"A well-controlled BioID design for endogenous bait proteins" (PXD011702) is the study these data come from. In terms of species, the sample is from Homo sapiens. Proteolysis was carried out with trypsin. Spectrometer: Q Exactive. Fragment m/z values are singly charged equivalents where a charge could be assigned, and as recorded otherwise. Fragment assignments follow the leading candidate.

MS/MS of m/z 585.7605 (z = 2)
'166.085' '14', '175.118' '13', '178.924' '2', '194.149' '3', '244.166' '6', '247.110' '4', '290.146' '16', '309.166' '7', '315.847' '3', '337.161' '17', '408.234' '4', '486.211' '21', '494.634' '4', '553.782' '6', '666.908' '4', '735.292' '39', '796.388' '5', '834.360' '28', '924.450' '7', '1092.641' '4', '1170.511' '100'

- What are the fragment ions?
  y1 175.118, y2 290.146, a4 309.166, b4 337.161, y8^2+ 486.211, y6 735.292, y7 834.360, precursor 1170.511

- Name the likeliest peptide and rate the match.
  AGAHVNSEDDR
Confidence in the match: 99%

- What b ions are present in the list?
  b4.

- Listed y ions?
  y1, y2, y6, y7 and y8.